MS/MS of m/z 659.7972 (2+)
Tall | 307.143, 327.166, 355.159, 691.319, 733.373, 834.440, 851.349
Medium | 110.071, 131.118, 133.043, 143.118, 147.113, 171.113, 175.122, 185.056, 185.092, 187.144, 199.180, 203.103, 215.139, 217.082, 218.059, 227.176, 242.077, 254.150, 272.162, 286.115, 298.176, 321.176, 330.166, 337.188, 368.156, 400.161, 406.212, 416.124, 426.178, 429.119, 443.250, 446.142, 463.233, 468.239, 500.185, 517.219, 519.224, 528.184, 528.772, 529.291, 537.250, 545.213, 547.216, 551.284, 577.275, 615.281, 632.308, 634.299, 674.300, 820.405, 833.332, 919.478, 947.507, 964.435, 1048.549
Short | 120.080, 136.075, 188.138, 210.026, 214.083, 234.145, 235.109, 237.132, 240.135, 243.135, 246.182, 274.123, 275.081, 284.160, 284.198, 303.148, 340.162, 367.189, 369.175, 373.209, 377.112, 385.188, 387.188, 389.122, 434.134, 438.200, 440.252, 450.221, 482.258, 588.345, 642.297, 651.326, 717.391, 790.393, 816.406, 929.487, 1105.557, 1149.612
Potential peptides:
#1 SN(-nh3)GLIC(cam)GGNGVC(cam)K	70%
#2 another sequence or form	30%
Annotated peaks: 355.159 is b4; 851.349 is y8; 327.166 is a4; 307.143 is y2; 691.319 is y7; 242.077 is b3; 964.435 is y9; 147.113 is y1; 133.043 is immonium C(cam); 463.233 is y4; 634.299 is y6; 185.056 is b2; 577.275 is y5; 406.212 is y3; 426.178 is y8^2; 286.115 is internal GGNG; 389.122 is internal C(cam)GGN; 214.083 is a3; 284.198 is internal GLI; 275.081 is internal C(cam)GG

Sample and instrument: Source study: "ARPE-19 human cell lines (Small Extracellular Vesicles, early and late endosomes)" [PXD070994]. Sample from Homo sapiens. Recorded for this sample: strain: ARPE-19; material: small extracellular vesicles. Enzymatic digestion was performed using trypsin. MS instrument: Q Exactive HF.